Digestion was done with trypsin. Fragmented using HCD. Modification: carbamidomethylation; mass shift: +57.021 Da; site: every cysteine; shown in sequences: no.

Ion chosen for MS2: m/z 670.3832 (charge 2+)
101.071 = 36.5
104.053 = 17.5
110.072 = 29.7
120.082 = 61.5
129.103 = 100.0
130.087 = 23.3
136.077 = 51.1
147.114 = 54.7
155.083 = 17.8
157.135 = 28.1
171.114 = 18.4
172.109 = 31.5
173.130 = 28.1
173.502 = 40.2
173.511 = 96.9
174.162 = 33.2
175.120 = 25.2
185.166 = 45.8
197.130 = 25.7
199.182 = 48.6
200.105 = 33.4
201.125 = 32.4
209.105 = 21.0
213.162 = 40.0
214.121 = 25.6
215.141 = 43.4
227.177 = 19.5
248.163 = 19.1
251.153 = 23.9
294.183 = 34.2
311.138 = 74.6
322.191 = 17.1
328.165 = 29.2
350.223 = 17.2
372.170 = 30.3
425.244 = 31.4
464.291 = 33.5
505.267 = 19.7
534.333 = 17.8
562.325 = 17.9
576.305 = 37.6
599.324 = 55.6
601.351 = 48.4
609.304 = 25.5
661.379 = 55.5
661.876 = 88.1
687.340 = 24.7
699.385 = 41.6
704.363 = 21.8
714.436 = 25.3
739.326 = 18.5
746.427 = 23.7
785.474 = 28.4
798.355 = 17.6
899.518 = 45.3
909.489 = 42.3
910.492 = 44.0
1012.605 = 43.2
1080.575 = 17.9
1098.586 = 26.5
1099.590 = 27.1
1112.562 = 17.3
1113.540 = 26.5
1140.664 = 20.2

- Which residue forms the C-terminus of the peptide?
  Lysine (K)

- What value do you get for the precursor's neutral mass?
  With 1.00728 as the proton mass, (m/z − 1.00728) × 2 = 1338.752 Da.

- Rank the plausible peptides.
  QAQLNAIHGLFK (0.99)

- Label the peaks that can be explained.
  a1 = 101.071; Imm-H = 110.072; Imm-F = 120.082; y1-H2O = 129.103; y1-NH3 = 130.087; y1 = 147.114; a2 = 172.109; b2 = 200.105; y2 = 294.183; b3-NH3 = 311.138; internal-AIH = 322.191; b3 = 328.165; y4 = 464.291; y10-NH3 2+ = 562.325; y5 = 601.351; b6-NH3 = 609.304; parent-H2O 2+ = 661.379; parent-NH3 2+ = 661.876; y6 = 714.436; y7 = 785.474; y8 = 899.518; y9 = 1012.605; y10 = 1140.664

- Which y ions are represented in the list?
  y1, y2, y4, y5, y6, y7, y8, y9 and y10.